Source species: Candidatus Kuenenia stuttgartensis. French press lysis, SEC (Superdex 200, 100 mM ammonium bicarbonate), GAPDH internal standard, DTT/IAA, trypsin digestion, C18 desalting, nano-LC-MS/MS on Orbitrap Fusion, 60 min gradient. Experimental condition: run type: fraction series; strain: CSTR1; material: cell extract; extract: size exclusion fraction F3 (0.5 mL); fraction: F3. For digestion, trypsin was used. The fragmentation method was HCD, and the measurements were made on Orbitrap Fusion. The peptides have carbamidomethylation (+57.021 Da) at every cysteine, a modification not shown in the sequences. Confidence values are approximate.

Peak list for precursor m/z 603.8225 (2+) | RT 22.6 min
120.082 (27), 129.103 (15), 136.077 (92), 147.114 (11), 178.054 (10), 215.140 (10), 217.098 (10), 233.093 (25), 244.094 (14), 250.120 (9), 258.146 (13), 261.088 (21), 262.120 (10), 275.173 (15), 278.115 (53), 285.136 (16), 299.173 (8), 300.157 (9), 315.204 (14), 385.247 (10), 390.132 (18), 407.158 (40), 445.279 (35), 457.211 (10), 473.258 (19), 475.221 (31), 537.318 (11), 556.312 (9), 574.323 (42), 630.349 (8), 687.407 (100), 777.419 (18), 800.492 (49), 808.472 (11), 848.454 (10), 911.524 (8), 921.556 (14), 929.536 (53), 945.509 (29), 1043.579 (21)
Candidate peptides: {"YNEIIEGLQK": "very strong"}
PTMs: none | Monoisotopic mass: 1205.6292 Da | Error: +1.0 ppm | Share of listed intensity explained: 68% | Residues the ladder does not order: G7-L8
Ions assigned: 687.407 is y6 | 136.077 is immonium Y | 278.115 is b2 | 929.536 is y8 | 800.492 is y7 | 574.323 is y5 | 407.158 is b3 | 445.279 is y4 | 261.088 is b2-NH3 | 1043.579 is y9 | 390.132 is b3-NH3 | 129.103 is y1-H2O | 275.173 is y2 | 244.094 is int. NE | 258.146 is y2-NH3 | 147.114 is y1 | 250.120 is a2 | 300.157 is int. IEG | 556.312 is y5-H2O | 911.524 is y8-H2O | 299.173 is int. GLQ